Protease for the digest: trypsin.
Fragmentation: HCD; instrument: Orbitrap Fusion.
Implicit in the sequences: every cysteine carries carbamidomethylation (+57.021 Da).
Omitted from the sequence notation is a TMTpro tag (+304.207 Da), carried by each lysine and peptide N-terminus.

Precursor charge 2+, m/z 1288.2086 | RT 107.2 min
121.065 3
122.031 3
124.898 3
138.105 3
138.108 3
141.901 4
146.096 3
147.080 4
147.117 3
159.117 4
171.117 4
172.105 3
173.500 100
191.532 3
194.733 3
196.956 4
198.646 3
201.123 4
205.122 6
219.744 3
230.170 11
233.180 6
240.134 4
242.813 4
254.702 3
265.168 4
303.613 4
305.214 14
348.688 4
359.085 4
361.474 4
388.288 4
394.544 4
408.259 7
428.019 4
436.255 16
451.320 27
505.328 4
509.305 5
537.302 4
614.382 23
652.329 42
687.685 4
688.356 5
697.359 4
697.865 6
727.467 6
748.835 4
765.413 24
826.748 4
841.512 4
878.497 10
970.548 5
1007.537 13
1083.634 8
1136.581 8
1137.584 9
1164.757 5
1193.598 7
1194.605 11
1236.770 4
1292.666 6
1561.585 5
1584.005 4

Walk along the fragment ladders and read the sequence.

A precursor at m/z 1288.2086 with charge 2+ means a neutral mass of 2574.403 Da.

Series: y; read from: C-terminus; start: water plus a proton (19.018):
y1 451.320: +432.302 = K(+304.21)
y2 614.382: +163.062 = Y
y3 727.467: +113.085 = L/I
y4 841.512: +114.045 = N
y5 970.548: +129.036 = E
y6 1083.634: +113.086 = L/I
What remains between the final y ion and the whole peptide (MH+)? 1491.78 = a gap, left open

Series: b; read from: N-terminus; start: a proton (1.007):
b1 436.255: +435.248 = M with the terminal +304.21
b2 537.302: +101.047 = T
b3 652.329: +115.027 = D
b4 765.413: +113.084 = L/I
b5 878.497: +113.084 = L/I
b6 1007.537: +129.040 = E
b7 1136.581: +129.044 = E
b8 1193.598: +57.017 = G
b9 1292.666: +99.068 = V

Across the two ladders, b 1292.666 to the complement of y 1083.634: 200.12 = maybe L/I + S, or T + V; order not shown

So far the sequence reads MTDLLEEGV[gap 200.12]LENLYK, with masses in place of the unread parts. L is written for L/I.

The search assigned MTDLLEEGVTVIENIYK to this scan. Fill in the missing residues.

200.12: TV, 200.116 by calculation
Total: 2574.411 Da calculated, 2574.403 Da from the precursor.

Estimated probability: 0.99
Interpreted peaks: b3 at 652.33 | y1 at 451.32 | b4 at 765.41 | y2 at 614.38 | b1 at 436.26 | cleaved tag at 305.21 | b6 at 1007.54 | b5 at 878.50 | b7 13C at 1137.58 | y6 at 1083.63 | b7 at 1136.58 | b8 at 1193.60 | a1 at 408.26 | b9 at 1292.67 | y3 at 727.47 | a2 at 509.31 | y5 at 970.55 | y4 at 841.51 | b2 at 537.30 | internal VT at 201.12